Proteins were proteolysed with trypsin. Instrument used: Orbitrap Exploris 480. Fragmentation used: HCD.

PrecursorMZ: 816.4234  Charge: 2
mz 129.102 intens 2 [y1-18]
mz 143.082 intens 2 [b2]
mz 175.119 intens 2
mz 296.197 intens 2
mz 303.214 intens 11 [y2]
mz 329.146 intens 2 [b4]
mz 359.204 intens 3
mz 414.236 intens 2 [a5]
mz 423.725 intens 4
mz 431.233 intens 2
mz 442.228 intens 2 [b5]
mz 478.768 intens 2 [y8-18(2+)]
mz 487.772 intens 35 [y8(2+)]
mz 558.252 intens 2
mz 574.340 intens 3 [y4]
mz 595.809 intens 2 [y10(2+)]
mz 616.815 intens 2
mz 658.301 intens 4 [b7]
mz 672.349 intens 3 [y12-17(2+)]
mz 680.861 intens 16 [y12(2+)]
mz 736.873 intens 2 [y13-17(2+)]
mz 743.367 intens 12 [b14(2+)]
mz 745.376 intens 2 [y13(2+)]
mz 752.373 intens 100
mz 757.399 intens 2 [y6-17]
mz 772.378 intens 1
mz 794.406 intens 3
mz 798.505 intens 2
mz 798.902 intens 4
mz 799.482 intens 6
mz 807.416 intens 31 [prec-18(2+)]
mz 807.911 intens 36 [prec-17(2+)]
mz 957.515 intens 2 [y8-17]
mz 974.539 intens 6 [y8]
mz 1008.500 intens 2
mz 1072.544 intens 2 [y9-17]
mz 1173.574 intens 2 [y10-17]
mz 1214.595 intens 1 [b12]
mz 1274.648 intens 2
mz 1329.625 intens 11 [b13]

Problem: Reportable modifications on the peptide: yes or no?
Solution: None.

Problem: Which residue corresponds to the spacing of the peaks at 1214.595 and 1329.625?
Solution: The spacing of 115.030 matches aspartate (D), whose residue mass is 115.027.

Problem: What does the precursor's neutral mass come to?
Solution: The calculation (m/z − 1.00728) × 2 returns 1630.832 Da.

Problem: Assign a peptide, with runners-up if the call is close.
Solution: AAEGLTDSIAERDRK
Confidence: very strong

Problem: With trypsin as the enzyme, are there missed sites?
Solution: Number missed: 2, directly after R12 and R14.